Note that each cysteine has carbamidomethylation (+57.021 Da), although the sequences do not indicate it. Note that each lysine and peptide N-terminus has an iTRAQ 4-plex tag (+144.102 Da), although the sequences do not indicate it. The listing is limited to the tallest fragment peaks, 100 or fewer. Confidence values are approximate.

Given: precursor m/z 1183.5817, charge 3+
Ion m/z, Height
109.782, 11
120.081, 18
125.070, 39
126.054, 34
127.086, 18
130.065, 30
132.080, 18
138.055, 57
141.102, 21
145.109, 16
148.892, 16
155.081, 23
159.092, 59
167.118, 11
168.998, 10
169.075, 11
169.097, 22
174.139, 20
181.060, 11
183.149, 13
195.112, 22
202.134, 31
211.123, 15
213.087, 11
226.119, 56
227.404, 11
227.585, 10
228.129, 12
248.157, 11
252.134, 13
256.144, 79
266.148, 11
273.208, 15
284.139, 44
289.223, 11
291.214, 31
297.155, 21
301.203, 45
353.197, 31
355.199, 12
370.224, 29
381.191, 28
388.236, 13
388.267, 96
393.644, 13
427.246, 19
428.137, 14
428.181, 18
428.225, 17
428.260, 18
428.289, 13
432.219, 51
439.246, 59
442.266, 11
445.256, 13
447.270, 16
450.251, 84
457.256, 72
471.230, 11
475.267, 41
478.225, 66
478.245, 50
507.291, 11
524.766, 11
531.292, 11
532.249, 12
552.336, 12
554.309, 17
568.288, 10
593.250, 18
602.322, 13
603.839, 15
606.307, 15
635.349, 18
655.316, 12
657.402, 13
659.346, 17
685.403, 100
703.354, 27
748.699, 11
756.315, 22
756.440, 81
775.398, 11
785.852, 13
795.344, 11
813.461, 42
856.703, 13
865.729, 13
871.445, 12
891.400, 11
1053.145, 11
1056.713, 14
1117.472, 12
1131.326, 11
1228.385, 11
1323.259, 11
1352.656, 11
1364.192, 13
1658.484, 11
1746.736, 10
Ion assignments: 120.081 -> immonium F, 145.109 -> intact tag, 159.092 -> immonium W, 174.139 -> a1, 202.134 -> b1, 226.119 -> internal-AGP, 273.208 -> a2, 297.155 -> internal-PAQ, 301.203 -> b2, 370.224 -> b3-H2O, 381.191 -> internal-PPW, 388.236 -> b3, 447.270 -> a4, 457.256 -> b4-H2O, 475.267 -> b4, 478.225 -> y4, 478.245 -> internal-PPPW, 507.291 -> internal-PIAGPA, 554.309 -> b5-H2O, 593.250 -> y5, 606.307 -> internal-PPWPQ, 685.403 -> b6, 703.354 -> internal-PPPWPQ, 756.315 -> y6, 756.440 -> b7, 813.461 -> b8
Matches: {"GVSSPIAGPAQPPPWPQPAPWSQPAFYDSSER": "probable, 90%"}
Mods: only the fixed ones; Chemical formula: C161[13C]3H234N41[15N]O47; Precursor error: -1.4 ppm; Source protein: Synaptopodin-2 (SYNPO2, Q9UMS6); Protein positions: 635-666; Species: Homo sapiens; Observed mass: 3547.723 Da

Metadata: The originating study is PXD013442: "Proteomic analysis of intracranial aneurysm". Source species: Homo sapiens. The sample: material: brain vessel tissue; groups in itraq mix: control and three intracranial aneurysm subgroups (pooled). Proteolysis: trypsin. Fragmentation was carried out by HCD, with LTQ Orbitrap as the instrument.